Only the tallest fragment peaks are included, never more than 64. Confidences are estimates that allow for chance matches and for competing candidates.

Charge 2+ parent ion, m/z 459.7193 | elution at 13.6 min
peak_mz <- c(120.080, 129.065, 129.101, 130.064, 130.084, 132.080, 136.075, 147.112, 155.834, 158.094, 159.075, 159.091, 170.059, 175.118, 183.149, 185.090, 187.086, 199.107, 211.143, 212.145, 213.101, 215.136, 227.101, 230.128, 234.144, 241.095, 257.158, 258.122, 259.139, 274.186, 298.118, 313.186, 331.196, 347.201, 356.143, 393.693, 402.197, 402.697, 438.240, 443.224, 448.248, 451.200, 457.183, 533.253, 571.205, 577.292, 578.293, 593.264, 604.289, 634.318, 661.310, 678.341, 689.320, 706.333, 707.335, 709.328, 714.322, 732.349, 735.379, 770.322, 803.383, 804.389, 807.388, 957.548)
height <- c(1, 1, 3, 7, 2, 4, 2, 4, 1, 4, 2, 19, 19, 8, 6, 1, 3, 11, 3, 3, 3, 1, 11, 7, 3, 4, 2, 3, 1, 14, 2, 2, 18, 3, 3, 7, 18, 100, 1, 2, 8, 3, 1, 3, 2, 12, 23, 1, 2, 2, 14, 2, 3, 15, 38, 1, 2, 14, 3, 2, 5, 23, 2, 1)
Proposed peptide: WAGASDPSK
Confidence: very high
Monoisotopic mass: 917.4243 Da
Identified fragments: 159.091 = imm. W | 331.196 = y3 | 661.310 = y7 | 732.349 = y8 | 230.128 = a2 | 147.112 = y1 | 129.101 = y1-H2O | 234.144 = y2 | 533.253 = y5 | 258.122 = b2 | 451.200 = p-NH3 2+ | 604.289 = y6 | 313.186 = y3-H2O | 130.084 = y1-NH3

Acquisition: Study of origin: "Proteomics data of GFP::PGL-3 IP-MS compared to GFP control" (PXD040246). Sample source (organism): Caenorhabditis elegans. Sample details: material: embryos; treatment: heat stress (26 °C); extract: GFP-Trap immunoprecipitation. Cleavage enzyme: trypsin. Instrument and fragmentation method: Orbitrap Exploris 480, HCD.